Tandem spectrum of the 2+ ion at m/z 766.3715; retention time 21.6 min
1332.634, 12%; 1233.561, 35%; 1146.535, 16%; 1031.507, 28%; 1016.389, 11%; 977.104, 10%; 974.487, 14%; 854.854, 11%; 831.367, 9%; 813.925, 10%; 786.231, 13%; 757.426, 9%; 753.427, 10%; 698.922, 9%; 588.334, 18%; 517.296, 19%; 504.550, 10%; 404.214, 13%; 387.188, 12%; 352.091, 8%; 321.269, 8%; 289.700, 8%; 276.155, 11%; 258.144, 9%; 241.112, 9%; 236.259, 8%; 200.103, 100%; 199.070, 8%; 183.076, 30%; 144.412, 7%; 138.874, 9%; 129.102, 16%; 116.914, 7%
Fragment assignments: y2 +EK 276.155, y3 +Q 404.214, y4 +L 517.296, y5 +A 588.334, y9 974.487, y10 +G 1031.507, y11 +D 1146.535, y12 +S 1233.561, y13 +V 1332.634, b2 +AQ 200.103, y1-18 129.102, y2-18 258.144, y3-17 387.188, b2-17 183.076
Likeliest peptide: AQVSDGGNSQALQEK
Confidence in the match: secure, 99%
Modifications: none
Monoisotopic mass: 1530.7274 Da
Precursor error: +0.7 ppm
Matched intensity: 66%
Backbone bonds with an ion: 9 of 14
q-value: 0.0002
Protein: Golgin A3 (GOLGA3, A0A671TGZ9)
Position in protein: 1067-1081
Measured neutral mass: 1530.728 Da
Order taken from the database: A1-Q2, G7-Q10, E14-K15

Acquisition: This sample is of Sparus aurata origin. Experimental condition: material: liver; trial: hypoxia; time: 48 h. For digestion, trypsin was used. For these measurements the instrument was Q Exactive.